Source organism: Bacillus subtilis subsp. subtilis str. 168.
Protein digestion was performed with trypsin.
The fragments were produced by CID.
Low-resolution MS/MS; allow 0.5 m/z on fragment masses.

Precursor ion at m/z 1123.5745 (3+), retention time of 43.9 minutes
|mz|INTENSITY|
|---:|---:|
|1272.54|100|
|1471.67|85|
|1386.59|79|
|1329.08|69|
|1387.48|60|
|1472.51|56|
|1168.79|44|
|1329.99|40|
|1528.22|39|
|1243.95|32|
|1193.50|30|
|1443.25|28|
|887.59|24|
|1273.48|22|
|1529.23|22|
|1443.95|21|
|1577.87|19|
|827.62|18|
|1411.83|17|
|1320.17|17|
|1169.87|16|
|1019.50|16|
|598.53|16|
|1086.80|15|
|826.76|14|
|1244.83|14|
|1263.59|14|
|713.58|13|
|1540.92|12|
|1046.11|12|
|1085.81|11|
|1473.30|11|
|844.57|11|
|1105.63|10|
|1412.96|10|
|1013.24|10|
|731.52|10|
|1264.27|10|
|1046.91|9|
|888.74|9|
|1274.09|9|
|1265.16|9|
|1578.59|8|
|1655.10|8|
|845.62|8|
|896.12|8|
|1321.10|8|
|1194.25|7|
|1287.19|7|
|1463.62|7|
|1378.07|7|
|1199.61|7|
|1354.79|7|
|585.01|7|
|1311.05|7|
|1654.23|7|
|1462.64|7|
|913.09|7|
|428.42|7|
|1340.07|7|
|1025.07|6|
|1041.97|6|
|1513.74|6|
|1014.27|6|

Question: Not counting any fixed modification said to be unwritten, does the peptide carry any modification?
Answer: Yes, report carbamidomethylation on C14.

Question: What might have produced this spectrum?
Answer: SKVIGIDLGTTNSC(cam)VAVLEGGEPKVIANAEGNR 99%

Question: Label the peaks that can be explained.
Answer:
| m/z | ion |
|---|---|
| 428.42 | b4 |
| 598.53 | b6 |
| 713.58 | b7 |
| 731.52 | y7 |
| 826.76 | b8 |
| 827.62 | y16++ |
| 844.57 | y8 |
| 1041.97 | y20++ |
| 1085.81 | b11 or y21++ |
| 1168.79 | y11 |
| 1169.87 | y11 isotope |
| 1193.50 | y23++ |
| 1199.61 | b12 |
| 1243.95 | y24++ |
| 1263.59 | b25++ or y25-H2O++ |
| 1272.54 | y25++ |
| 1311.05 | b26-H2O++ |
| 1329.08 | y26++ |
| 1354.79 | y13 |
| 1386.59 | y27++ |
| 1411.83 | y14 |
| 1412.96 | y14 isotope |
| 1471.67 | y29++ |
| 1528.22 | y30++ |
| 1540.92 | y15 |

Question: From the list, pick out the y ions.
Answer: y7, y8, y11, y13, y14, y15, y16, y20, y23, y24, y25, y26, y27, y29 and y30.

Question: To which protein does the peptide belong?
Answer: Chaperone protein DnaK (dnaK, P17820), residues 2 to 34.

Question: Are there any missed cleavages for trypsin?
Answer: Yes; the enzyme missed 2, after K2 and K24.